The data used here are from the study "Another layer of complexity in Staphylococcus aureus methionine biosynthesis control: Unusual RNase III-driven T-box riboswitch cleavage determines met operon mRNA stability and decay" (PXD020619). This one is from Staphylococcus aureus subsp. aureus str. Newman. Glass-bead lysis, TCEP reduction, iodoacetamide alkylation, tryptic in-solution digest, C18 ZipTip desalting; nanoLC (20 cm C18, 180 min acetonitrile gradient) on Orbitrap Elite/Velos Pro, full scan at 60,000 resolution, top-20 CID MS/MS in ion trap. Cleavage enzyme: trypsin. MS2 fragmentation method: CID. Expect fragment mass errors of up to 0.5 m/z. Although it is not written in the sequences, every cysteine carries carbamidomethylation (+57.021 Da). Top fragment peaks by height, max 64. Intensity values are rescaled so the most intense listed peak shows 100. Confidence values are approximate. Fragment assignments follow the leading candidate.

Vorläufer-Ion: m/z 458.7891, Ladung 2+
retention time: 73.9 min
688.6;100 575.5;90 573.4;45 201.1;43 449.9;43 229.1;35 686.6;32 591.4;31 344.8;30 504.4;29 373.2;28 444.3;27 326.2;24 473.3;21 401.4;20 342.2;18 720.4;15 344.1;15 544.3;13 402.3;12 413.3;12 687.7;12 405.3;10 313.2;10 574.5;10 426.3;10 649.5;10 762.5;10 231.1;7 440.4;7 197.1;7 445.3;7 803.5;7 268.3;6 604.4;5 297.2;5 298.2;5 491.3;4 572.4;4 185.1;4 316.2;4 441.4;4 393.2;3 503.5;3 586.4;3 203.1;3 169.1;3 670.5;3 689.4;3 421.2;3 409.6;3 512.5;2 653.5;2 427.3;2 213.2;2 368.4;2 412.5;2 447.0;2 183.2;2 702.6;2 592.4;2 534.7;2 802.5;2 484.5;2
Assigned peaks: a2 at 201.1 | b2 at 229.1 | y2 at 268.3 | b3 at 342.2 | y6^2 at 344.8 | y7^2 at 401.4 | y3 at 405.3 | b4 at 413.3 | precursor-H2O^2 at 449.9 | y4 at 504.4 | b5 at 512.5 | y5 at 575.5 | b6 at 649.5 | y6-H2O at 670.5 | y6 at 688.6 | y6 iso1 at 689.4 | b7 at 762.5
Assignment: DLLAVHLK[Label:13C(6)15N(2)]
Reliability: very strong
Other candidates: none in contention
Modifications: a heavy SILAC label on K8
Intensity explained: 53%
Bonds covered: 7 of 7
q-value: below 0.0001
Residues whose order the peaks leave open: none